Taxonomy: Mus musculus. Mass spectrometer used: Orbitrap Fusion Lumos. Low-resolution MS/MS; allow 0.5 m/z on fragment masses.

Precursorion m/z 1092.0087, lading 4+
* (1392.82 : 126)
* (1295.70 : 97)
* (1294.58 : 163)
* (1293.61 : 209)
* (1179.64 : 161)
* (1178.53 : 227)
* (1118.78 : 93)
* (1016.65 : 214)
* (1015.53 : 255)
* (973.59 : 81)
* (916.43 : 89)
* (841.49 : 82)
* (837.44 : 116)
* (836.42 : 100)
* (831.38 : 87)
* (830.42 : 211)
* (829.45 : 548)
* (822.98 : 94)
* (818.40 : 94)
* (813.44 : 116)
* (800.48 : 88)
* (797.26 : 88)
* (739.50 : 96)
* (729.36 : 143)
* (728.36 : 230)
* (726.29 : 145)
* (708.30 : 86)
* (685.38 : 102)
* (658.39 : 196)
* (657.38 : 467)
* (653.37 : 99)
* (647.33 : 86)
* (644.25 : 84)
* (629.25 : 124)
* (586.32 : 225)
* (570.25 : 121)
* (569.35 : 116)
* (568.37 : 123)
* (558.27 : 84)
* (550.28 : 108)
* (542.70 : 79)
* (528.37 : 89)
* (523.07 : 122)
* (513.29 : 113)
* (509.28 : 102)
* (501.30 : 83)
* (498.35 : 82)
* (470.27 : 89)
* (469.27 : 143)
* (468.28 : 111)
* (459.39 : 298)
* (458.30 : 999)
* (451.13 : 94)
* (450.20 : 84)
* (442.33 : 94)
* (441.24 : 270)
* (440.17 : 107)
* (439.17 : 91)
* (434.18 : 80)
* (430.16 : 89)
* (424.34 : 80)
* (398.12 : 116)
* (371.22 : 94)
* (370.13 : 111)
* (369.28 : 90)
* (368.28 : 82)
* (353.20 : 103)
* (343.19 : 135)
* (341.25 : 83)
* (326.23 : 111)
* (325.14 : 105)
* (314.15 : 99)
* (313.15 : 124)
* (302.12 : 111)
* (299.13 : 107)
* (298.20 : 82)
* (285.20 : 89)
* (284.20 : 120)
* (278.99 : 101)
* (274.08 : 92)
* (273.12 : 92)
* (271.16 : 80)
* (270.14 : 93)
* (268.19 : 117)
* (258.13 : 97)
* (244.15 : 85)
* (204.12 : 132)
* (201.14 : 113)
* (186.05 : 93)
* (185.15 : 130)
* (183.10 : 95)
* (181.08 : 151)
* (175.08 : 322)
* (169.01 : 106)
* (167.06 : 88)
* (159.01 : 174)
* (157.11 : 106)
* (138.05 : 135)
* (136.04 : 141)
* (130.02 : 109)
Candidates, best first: unknown